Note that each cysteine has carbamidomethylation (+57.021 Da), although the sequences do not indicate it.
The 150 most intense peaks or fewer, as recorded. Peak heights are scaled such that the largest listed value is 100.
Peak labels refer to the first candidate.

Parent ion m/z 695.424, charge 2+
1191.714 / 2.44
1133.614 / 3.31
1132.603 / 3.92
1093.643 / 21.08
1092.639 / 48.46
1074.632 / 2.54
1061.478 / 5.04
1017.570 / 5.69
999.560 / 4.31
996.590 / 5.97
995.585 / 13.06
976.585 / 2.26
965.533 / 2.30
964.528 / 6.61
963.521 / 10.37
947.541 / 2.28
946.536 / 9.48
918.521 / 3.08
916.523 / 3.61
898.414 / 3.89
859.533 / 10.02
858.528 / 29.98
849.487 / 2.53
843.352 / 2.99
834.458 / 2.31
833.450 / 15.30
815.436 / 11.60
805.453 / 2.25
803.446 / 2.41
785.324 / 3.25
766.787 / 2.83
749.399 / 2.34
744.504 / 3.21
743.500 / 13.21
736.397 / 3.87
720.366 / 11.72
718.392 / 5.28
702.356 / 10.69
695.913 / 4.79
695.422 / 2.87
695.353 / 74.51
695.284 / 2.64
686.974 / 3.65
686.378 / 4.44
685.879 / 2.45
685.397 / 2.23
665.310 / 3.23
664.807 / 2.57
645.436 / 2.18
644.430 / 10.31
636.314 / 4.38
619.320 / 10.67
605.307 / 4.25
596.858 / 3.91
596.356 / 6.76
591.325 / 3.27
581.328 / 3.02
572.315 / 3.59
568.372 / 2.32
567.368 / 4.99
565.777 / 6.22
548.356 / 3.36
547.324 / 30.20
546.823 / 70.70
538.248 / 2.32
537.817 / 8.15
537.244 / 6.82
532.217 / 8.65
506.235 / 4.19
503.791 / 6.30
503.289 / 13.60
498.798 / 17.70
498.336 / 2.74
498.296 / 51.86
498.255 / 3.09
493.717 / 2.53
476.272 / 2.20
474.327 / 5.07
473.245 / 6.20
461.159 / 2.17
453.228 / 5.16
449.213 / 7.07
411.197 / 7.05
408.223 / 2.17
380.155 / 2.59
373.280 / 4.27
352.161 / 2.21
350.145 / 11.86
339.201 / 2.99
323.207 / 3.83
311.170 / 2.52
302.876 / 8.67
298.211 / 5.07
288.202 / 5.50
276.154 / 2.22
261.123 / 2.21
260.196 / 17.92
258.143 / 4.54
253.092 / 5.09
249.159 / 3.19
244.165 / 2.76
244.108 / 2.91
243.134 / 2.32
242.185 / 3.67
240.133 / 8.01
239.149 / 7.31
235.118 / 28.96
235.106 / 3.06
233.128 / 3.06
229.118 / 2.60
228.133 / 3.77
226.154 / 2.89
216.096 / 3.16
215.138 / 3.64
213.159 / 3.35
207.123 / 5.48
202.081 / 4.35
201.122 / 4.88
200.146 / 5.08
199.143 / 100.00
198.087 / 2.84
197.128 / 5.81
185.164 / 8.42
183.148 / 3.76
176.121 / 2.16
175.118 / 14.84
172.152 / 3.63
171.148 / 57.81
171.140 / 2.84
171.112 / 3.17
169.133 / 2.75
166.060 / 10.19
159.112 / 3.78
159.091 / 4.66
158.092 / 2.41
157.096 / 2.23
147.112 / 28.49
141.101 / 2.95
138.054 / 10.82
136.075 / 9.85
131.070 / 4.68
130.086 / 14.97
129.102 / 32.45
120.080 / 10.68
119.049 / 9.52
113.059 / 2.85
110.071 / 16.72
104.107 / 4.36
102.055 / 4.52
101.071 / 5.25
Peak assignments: y1 +K = 147.112 | y2 +L = 260.196 | y3 +I = 373.280 | y4 +T = 474.327 | y6 +GL = 644.430 | y7 +V = 743.500 | y8 +D = 858.528 | y9 +H = 995.585 | y9^2 = 498.296 | y10 +P = 1092.639 | y10^2 = 546.823 | y11 +V = 1191.714 | y11^2 = 596.356 | b2 +VV = 199.143 | b3 +V = 298.211 | b8 = 803.446 | b9 +L = 916.523 | b10 +T = 1017.570 | y1-H2O = 129.102 | y1-NH3 = 130.086 | y2-H2O = 242.185 | y10-H2O = 1074.632 | y10-H2O^2 = 537.817 | b10-H2O = 999.560 | a2 = 171.148 | p^2 = 695.422 | int. VG = 157.096 | int. VP-CO = 169.133 | int. GL = 171.112 | int. VP = 197.128 | int. PH-CO = 207.123 | int. LT = 215.138 | int. PH = 235.118 | int. HD = 253.092 | int. PHD = 350.145 | int. HDV = 352.161 | int. VPHD = 449.213 | int. PHDVG = 506.235 | int. PHDVGL = 619.320 | imm H = 110.071 | a2+i = 172.152 | b2+i = 200.146 | y9^2+i = 498.798 | y10^2+i = 547.324 | y11^2+i = 596.858 | y6+i = 645.436 | y7+i = 744.504 | y8+i = 859.533 | y9+i = 996.590 | y10+i = 1093.643
Sequence: VVVPHDVGLTILK
Chance of being right: 0.99
Mods: none | Molecular formula: C65H112N16O17 | Theoretical neutral mass: 1388.8391 Da | Explained intensity: 58% | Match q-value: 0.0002 | Taxon: Mus musculus | Precursor neutral mass: 1388.833 Da | Stretches of unproven order: none

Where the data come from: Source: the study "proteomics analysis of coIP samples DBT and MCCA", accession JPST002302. Species sampled: Mus musculus. Conditions of this sample: genotype: wild type; treatment: anti-MCCA antibody pull-down. Peptides were produced with trypsin as the protease. Measured on Q Exactive (HCD).